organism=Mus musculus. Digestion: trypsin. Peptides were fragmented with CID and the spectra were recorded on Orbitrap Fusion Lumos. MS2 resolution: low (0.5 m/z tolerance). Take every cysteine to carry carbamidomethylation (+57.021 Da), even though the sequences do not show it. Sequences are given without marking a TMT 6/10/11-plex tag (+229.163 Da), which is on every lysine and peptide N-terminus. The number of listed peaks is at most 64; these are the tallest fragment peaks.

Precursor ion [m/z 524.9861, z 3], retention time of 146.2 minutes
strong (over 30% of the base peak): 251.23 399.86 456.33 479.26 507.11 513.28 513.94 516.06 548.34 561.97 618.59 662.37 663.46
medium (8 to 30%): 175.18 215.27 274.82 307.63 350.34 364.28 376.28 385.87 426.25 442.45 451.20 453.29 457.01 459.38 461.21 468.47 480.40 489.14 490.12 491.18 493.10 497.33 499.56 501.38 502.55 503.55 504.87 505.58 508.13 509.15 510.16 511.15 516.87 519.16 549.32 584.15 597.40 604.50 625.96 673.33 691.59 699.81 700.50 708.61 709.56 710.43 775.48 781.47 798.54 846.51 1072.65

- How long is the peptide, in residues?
  A total of 11 residues.

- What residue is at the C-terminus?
  Arginine, R.

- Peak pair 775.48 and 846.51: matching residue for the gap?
  For a gap of 71.03, the match is alanine (A), with residue mass 71.04.

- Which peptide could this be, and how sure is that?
  RDIIALNPLYR (prob. 0.99)

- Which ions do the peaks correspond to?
  y1 at 175.18, b2(2+) at 251.23, y4(2+) at 274.82, b4(2+) at 364.28, b5(2+) at 399.86, y3 at 451.20, b6(2+) at 456.33, b2 at 501.38, b7(2+) at 513.28, precursor-18(3+) at 519.16, y4 at 548.34, y4 M+1 at 549.32, b8(2+) at 561.97, b3-17 at 597.40, b9(2+) at 618.59, y5 at 662.37, b10(2+) at 699.81, b4-17 at 710.43, y6 at 775.48, b5 at 798.54, y7 at 846.51, y9 at 1072.65

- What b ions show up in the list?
  b2, b4, b5, b6, b7, b8, b9 and b10.

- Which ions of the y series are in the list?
  y1, y3, y4, y5, y6, y7 and y9.

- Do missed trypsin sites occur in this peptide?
  1, located after R1.